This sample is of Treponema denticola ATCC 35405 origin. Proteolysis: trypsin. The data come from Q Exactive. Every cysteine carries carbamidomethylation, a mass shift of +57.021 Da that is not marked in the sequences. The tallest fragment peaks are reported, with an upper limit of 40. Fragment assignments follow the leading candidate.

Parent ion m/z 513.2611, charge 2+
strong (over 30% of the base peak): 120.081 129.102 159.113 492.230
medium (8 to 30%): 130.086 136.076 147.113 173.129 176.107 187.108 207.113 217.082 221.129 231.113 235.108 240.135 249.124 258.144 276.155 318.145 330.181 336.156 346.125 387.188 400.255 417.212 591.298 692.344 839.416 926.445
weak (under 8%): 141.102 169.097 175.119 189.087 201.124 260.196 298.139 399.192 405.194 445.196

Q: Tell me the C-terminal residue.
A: That is lysine (K).

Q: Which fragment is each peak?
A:
120.081: Imm-F
492.230: y4+
159.113: a2+
129.102: y1-H2O+
692.344: y6+
276.155: y2+
187.108: b2+
147.113: y1+
591.298: y5+
258.144: y2-H2O+
207.113: int. SF-CO
318.145: int. SFT-H2O
130.086: y1-NH3+
926.445: y8+
387.188: y3-H2O+
839.416: y7+
217.082: int. SE
221.129: int. FT-CO
417.212: b4-H2O+
173.129: int. TV-CO
336.156: int. SFT
235.108: int. SF
249.124: int. FT
231.113: int. FT-H2O
346.125: int. SEE
201.124: int. TV
169.097: b2-H2O+
189.087: int. SE-CO
405.194: y3+
445.196: int. VSEE

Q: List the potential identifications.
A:
1. VSFTVSEEK, probability 99%

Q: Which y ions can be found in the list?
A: y1, y2, y3, y4, y5, y6, y7 and y8.

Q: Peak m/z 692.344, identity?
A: That peak, m/z 692.344, is y6+: the last 6 residues (TVSEEK), charge 1+.